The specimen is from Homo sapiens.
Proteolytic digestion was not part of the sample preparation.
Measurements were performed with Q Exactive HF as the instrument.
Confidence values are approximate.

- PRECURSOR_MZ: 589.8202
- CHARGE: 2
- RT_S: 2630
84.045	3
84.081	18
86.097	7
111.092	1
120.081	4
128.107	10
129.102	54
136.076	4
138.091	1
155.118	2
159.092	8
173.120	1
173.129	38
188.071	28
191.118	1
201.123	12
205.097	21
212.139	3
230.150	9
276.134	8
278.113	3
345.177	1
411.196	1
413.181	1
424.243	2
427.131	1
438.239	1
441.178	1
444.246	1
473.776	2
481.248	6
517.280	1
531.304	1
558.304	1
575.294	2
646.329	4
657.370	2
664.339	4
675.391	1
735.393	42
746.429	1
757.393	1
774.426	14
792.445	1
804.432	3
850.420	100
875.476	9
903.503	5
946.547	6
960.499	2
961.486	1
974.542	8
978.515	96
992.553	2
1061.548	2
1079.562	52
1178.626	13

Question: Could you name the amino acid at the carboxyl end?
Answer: Tryptophan (W).

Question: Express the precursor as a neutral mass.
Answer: 1177.626 Da, from (m/z − 1.00728) × 2.

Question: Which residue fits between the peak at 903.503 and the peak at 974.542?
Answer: The spacing of 71.039 matches alanine (A), whose residue mass is 71.037.

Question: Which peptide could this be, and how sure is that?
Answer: VTKDGRVFAW
Probability correct: 99%

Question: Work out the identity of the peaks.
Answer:
  84.08 immonium K-17
  120.08 immonium F
  159.09 immonium W
  173.13 a2
  201.12 b2
  205.10 y1
  212.14 TK-18 internal
  230.15 TK internal
  276.13 y2
  345.18 TKD internal
  444.25 b4
  481.25 y8-17(2+)
  657.37 b6
  735.39 y6
  850.42 y7
  903.50 b8
  946.55 a9
  960.50 y8-18
  961.49 y8-17
  974.54 b9
  978.52 y8
  1061.55 y9-18
  1079.56 y9
  1178.63 precursor